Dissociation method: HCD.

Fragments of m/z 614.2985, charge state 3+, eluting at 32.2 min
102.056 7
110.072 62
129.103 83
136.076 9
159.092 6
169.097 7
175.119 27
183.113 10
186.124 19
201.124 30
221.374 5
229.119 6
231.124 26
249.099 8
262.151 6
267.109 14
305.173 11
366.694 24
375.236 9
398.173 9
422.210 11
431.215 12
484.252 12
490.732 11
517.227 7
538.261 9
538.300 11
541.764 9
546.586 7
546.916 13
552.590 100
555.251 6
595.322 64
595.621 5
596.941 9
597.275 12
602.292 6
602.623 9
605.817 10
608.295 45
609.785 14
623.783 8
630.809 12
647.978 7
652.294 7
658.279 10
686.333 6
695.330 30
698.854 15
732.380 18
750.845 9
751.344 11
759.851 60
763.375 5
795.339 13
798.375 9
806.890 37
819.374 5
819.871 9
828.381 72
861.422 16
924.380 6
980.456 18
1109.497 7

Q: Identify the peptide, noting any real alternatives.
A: GKHEERQDEHGYISR (90%)

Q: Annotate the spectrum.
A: immonium E 102.056, immonium H 110.072, immonium Y 136.076, b(2)-NH3 169.097, y(1) 175.119, int(IS-H2O) 183.113, b(2) 186.124, int(IS) 201.124, int(HE-H2O) 249.099, y(2) 262.151, int(HE) 267.109, b(3)-H2O 305.173, y(6)^2 366.694, y(3) 375.236, y(7)-H2O^2 422.210, y(7)^2 431.215, b(8)^2 490.732, y(4) 538.300, y(13)^3 552.590, b(9)^2 555.251, y(5) 595.322, prec-H2O^3 608.295, b(10)^2 623.783, y(10)^2 630.809, b(11)^2 652.294, y(11)^2 695.330, y(6) 732.380, y(12)-H2O^2 750.845, y(12)-NH3^2 751.344, y(12)^2 759.851, y(13)-H2O^2 819.374, y(13)-NH3^2 819.871, y(13)^2 828.381, y(7) 861.422, b(8) 980.456, b(9) 1109.497